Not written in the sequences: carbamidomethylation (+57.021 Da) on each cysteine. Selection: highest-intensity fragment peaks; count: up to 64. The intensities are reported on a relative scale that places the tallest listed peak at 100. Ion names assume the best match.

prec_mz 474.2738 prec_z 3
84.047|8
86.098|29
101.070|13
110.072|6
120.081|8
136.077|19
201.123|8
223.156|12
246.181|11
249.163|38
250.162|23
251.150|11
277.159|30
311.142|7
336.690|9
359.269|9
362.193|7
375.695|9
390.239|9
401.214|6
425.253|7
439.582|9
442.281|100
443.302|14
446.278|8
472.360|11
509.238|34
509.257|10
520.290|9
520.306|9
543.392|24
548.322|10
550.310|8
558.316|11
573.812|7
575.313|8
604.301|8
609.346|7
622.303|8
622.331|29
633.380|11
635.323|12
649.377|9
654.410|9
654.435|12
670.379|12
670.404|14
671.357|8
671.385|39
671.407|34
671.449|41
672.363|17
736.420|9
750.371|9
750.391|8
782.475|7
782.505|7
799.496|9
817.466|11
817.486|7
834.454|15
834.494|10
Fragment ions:
* 246.181 = y2 +VK
* 359.269 = y3 +I
* 472.360 = y4 +L
* 543.392 = y5 +A
* 671.449 = y6 +Q
* 799.496 = y7 +Q
* 251.150 = b2 +HI
* 509.238 = b4 +EE
* 622.331 = b5 +L
* 750.371 = b6 +Q
* 375.695 = b6++
* 654.410 = y6-NH3
* 782.475 = y7-NH3
* 633.380 = y11-H2O++
* 604.301 = b5-H2O
* 223.156 = a2
* 86.098 = imm(L/I)
* 101.070 = imm(Q)
* 110.072 = imm(H)
First choice: HIEELQQALIVK
Probability correct: 0.90
Also possible: none close
Mods: none | Error: -6.3 ppm | Matched intensity: 32% | Backbone bonds with an ion: 8 of 11 | Organism: Homo sapiens | Order not shown by the fragments: H1-I2, V11-K12

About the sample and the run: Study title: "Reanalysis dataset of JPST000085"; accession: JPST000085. Source species: Homo sapiens. Deep single-shot proteome profiling of a human induced pluripotent stem cell line using a two-meter monolithic silica C18 capillary column without prefractionation. There are no experimental groups; runs appear to be repeated analyses of three samples. The sample: strain: 585A1 induced pluripotent stem cell line; material: cells. For digestion, trypsin was used. Mass spectrometer: TripleTOF 5600.